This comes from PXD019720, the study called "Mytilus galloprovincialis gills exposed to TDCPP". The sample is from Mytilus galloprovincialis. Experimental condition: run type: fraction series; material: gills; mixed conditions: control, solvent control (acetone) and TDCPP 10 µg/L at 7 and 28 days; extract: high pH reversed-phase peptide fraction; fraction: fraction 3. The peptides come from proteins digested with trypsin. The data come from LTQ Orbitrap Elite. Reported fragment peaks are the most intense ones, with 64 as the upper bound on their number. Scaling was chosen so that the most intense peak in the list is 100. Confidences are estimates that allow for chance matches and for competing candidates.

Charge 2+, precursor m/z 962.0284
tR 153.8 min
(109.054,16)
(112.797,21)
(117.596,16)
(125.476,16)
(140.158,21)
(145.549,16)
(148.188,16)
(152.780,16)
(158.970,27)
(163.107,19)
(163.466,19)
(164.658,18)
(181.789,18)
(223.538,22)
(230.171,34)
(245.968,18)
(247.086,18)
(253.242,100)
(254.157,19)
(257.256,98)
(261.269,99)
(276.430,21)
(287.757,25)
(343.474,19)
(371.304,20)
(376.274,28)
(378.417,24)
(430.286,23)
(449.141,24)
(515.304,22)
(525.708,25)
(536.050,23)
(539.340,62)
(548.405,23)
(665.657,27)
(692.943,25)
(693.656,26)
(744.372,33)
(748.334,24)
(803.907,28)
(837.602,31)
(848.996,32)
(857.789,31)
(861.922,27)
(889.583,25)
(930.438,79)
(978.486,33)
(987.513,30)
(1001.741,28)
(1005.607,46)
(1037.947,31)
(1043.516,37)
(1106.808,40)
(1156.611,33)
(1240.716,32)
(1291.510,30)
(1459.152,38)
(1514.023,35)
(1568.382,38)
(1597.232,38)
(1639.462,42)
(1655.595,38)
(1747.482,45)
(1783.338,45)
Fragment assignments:
y1: 376.274
y2: 539.340
b3: 515.304
b6: 744.372
b8: 930.438
b9: 1043.516
b10: 1156.611
a2: 430.286
intact tag: 230.171
Peptide: (tmt)-EVGGGDADILIDYK(tmt)
Chance of being right: 99%
Modifications: a TMT 6/10/11-plex tag on the N-terminus and a TMT 6/10/11-plex tag on K14; Theoretical neutral mass: 1922.0403 Da; Error: +1.0 ppm; Cleavages seen: 7 of 13; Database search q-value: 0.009; Observed mass: 1922.042 Da